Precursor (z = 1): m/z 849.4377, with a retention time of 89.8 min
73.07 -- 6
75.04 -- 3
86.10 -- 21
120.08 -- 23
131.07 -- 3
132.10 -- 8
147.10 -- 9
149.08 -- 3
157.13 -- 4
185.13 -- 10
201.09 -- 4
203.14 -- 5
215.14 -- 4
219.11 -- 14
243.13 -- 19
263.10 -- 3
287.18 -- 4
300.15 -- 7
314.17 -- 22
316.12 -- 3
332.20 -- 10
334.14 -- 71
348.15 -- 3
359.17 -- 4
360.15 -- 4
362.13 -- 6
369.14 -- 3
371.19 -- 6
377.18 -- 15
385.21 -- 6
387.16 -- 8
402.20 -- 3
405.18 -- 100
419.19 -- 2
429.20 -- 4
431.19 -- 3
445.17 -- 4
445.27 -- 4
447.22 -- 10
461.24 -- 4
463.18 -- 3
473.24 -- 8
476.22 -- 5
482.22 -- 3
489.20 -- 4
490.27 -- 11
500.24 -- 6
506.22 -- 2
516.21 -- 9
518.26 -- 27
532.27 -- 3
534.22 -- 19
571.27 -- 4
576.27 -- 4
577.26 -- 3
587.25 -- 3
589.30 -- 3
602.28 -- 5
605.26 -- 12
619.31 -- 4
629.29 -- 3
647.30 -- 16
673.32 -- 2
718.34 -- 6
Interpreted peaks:
  132.10 y1 +L
  203.14 y2 +A
  445.27 y4 +IE
  334.14 b3 +ADF
  405.18 b4 +A
  518.26 b5 +I
  647.30 b6 +E
  718.34 b7 +A
  185.13 y2-H2O
  314.17 y3-H2O
  629.29 b6-H2O
  377.18 a4
  490.27 a5
  619.31 a6
  201.09 EA internal
  215.14 IE-CO internal
  219.11 FA internal
  243.13 IE internal
  263.10 DF internal
  332.20 FAI internal
  385.21 AIEA internal
  447.22 DFAI internal
  461.24 FAIE internal
  86.10 immonium L/I
  120.08 immonium F
Candidate: ADFAIEAL
Certainty: 0.65
Alternatives: ADFALEAL [0.30]
Neutral mass: 848.430 Da

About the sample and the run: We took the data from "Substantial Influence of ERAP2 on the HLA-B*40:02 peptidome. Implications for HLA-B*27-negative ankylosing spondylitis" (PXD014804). Source organism: Homo sapiens. Experimental condition: strain: HMy2.C1R transfected with HLA-B*40:02; material: B lymphoblastoid cells; extract: HLA class I-bound peptides (W6/32 immunoaffinity, acid elution). Undigested sample; no protease applied. Mass spectrometer Q Exactive, fragmentation HCD.